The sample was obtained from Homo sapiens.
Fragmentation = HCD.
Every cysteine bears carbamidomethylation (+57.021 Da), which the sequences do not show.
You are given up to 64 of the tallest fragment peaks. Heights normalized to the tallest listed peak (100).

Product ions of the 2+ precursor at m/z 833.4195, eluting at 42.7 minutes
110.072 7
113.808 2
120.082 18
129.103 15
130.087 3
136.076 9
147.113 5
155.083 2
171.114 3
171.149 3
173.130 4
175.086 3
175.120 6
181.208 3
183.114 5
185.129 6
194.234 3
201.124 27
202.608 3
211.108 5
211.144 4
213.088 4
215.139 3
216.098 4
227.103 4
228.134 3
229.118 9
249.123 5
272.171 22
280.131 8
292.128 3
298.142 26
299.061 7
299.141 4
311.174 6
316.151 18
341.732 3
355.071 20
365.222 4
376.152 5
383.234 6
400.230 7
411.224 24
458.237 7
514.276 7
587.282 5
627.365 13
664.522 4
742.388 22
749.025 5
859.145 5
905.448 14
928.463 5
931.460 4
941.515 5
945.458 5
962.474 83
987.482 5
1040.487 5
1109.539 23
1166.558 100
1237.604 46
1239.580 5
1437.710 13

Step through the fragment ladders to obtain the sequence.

The 2+ precursor at m/z 833.4195 corresponds to a neutral mass of 1664.824 Da.

Reading the y ions from the C-terminus, with water plus a proton (19.018) as the start:
y1 175.120: +156.102 = R
y2 272.171: +97.051 = P
y3 400.230: +128.059 = Q
y4 514.276: +114.046 = N
y5 627.365: +113.089 = L/I
y6 742.388: +115.023 = D
y7 905.448: +163.060 = Y
y8 962.474: +57.026 = G
y9 1109.539: +147.065 = F
y10 1166.558: +57.019 = G
y11 1237.604: +71.046 = A
y13 1437.710: +200.106 = a gap that fits L/I + S, or T + V (order open)
The gap from the last y ion to the whole peptide (MH+) is 228.12, which corresponds to a gap that fits D + L/I, or E + V (order open)

b ladder (N-terminus first), start = proton (1.007):
b2 229.118: +228.111 = a gap that fits D + L/I, or E + V, or M + P (order open)
b3 316.151: +87.033 = S

From b 316.151, y 1237.604 and the neutral mass: 113.08 = L/I

From these steps alone: <gap 228.111>SLAGFGYDLNQPR. L = Leu or Ile.

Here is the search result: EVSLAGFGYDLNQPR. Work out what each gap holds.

228.111 = EV (calculated 228.111)
Total: 1664.816 Da calculated, 1664.824 Da from the precursor.

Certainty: 99%
Peaks accounted for: y1+ at 175.120; y2+ at 272.171; y3+ at 400.230; y4+ at 514.276; y5+ at 627.365; y6+ at 742.388; y7+ at 905.448; y8+ at 962.474; y9+ at 1109.539; y10+ at 1166.558; y11+ at 1237.604; y13+ at 1437.710; b2+ at 229.118; b3+ at 316.151; y8-NH3+ at 945.458; b2-H2O+ at 211.108; b3-H2O+ at 298.142; b4-H2O+ at 411.224; a2+ at 201.124; internal LA at 185.129; internal LN at 228.134; F immonium at 120.082; Y immonium at 136.076